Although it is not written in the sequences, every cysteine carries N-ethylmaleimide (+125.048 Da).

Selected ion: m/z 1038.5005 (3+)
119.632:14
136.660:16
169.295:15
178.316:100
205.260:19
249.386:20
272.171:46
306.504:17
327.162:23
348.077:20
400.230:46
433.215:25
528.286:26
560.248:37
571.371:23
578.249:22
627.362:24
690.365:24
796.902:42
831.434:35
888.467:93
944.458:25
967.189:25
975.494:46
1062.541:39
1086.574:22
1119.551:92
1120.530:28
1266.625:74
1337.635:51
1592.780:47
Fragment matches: 272.171 -> y2 +PR | 400.230 -> y3 +Q | 528.286 -> y4 +Q | 627.362 -> y5 +V | 831.434 -> y7 +GF | 888.467 -> y8 +G | 975.494 -> y9 +S | 1062.541 -> y10 +S | 1119.551 -> y11 +G | 1266.625 -> y12 +F | 1337.635 -> y13 +A | 1592.780 -> y16 +PSA | 796.902 -> y16^2 | 578.249 -> b6 | 560.248 -> b6-H2O
Peptide: YAGQGTPTTSQQTLSPSAAFGSSGGFVQQPR (confidence 90%)
PTMs: none
Chemical formula: C134H205N39O47
Calculated mass: 3112.4850 Da
Explained intensity: 64%
Order not shown by the fragments: Y1-T6, P7-S15, P16-A18, G25-F26, P30-R31

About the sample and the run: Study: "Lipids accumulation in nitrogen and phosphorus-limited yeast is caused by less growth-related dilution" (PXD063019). Species in the dataset: Yarrowia lipolytica and Rhodotorula toruloides. Peptides were generated by digestion with trypsin. Fragmentation mode: HCD.